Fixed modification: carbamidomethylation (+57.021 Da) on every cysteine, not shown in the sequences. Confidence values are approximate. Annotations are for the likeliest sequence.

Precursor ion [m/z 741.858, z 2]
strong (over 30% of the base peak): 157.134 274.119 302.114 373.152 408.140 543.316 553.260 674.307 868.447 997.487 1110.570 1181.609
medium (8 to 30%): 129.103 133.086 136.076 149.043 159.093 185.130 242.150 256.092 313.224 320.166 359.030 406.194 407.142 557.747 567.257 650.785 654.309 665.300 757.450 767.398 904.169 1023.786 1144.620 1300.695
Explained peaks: 406.194: y4, 553.260: y5, 654.309: y6, 767.398: y7, 868.447: y8, 997.487: y9, 1110.570: y10, 1181.609: y11, 302.114: b2, 373.152: b3, 129.103: y1-H2O, 274.119: a2, 157.134: int. AI-CO, 185.130: int. AI, 159.093: imm(W)
Potential peptides:
  DWAIETITFSGDK (0.50)
  DWAIETLTFSGDK (0.50)
Neutral mass: 1481.701 Da

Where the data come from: Species listed for the study: Lathyrus oleraceus and Aspergillus oryzae RIB40. Aqueous extracts of colonized peas; SDC lysis, TCEP/CAA reduction-alkylation, Lys-C/trypsin digestion, C18 cleanup; nanoLC C18 85 min gradient, Orbitrap Exploris 480 DDA HCD, technical triplicates. Experimental condition: material: aqueous extract of colonized pea; time: 7 days; medium: whole yellow pea (solid-state fermentation). Digestion was done with trypsin. Mass spectrometer used: Orbitrap Exploris 480.